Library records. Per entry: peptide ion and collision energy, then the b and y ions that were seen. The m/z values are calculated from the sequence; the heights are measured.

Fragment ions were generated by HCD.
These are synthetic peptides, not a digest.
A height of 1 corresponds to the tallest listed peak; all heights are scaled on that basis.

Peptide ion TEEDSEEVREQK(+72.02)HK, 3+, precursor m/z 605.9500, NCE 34
793.376 [1.000] y12++
231.098 [0.447] b2+
728.855 [0.346] y11++
671.341 [0.337] y10++
857.898 [0.161] y13++
284.172 [0.125] y2+
147.113 [0.115] y1+
563.304 [0.111] y8++
498.783 [0.088] y7++
627.826 [0.086] y9++
484.288 [0.040] y3+
897.490 [0.031] y6+

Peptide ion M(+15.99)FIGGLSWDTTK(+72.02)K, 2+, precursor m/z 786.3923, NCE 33
1164.589 [1.000] y10+
295.111 [0.741] b2+
408.195 [0.637] b3+
937.463 [0.384] y7+
1277.674 [0.345] y11+
549.324 [0.297] y4+
347.229 [0.243] y2+
664.351 [0.227] y5+
1107.568 [0.191] y9+
850.430 [0.172] y6+
448.277 [0.167] y3+
1050.547 [0.067] y8+
147.113 [0.056] y1+
1424.742 [0.049] y12+
522.238 [0.045] b5+
465.217 [0.019] b4+
635.322 [0.018] b6+
639.340 [0.014] y11++

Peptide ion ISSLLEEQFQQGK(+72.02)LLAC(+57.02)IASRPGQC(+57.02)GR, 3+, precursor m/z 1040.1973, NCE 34
1303.653 [1.000] b11+
175.119 [0.620] y1+
1360.674 [0.557] b12+
201.123 [0.387] b2+
288.155 [0.340] b3+
401.239 [0.309] b4+
1416.218 [0.260] y24++
1175.594 [0.254] b10+
1066.059 [0.246] b18++

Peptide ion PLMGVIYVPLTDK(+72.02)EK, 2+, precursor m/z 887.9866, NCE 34
902.483 [1.000] y7+
211.144 [0.485] b2+
399.206 [0.298] b4+
498.274 [0.269] b5+
1164.615 [0.254] y9+
1277.699 [0.216] y10+
1001.551 [0.215] y8+
692.346 [0.162] y5+
476.271 [0.155] y3+
342.185 [0.113] b3+
591.298 [0.094] y4+
611.359 [0.090] b6+
1433.789 [0.076] y12+
147.113 [0.055] y1+
1564.829 [0.047] y13+
774.422 [0.047] b7+
1376.767 [0.032] y11+
805.430 [0.028] y6+
276.155 [0.022] y2+
873.490 [0.015] b8+

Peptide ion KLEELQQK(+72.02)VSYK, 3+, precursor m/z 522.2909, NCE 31
147.113 [1.000] y1+
496.277 [0.955] y4+
397.208 [0.692] y3+
500.271 [0.657] b4+
824.451 [0.541] y6+
696.393 [0.535] y5+
613.356 [0.491] b5+
199.108 [0.466] y3++
371.229 [0.294] b3+
310.176 [0.290] y2+
869.473 [0.193] b7+
741.414 [0.181] b6+
242.186 [0.106] b2+
535.298 [0.084] b8++
1069.589 [0.054] b8+
307.181 [0.039] b5++
348.700 [0.030] y5++
476.759 [0.024] y7++
250.639 [0.023] b4++
628.348 [0.021] b10++
248.642 [0.020] y4++
952.510 [0.020] y7+
718.885 [0.019] y11++

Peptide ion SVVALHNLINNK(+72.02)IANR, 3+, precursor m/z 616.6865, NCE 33
473.283 [1.000] y4+
901.485 [0.833] y7+
360.199 [0.771] y3+
187.108 [0.462] b2+
834.483 [0.420] b8+
175.119 [0.356] y1+
787.442 [0.311] y6+
673.399 [0.227] y5+
721.399 [0.223] b7+
1241.696 [0.209] y10+
831.476 [0.206] y14++
1014.569 [0.200] y8+
474.287 [0.184] b9++
947.567 [0.157] b9+
289.162 [0.150] y2+
689.881 [0.145] y11++
286.176 [0.142] b3+
1175.653 [0.129] b11+
1127.653 [0.125] y9+
688.388 [0.119] b12++
361.203 [0.113] b7++
357.213 [0.098] b4+
607.356 [0.071] b6+
1061.610 [0.068] b10+
746.423 [0.061] y12++
337.203 [0.053] y5++
470.297 [0.039] b5+
781.942 [0.036] y13++
1378.755 [0.031] y11+
394.225 [0.025] y6++
304.182 [0.023] b6++
417.745 [0.020] b8++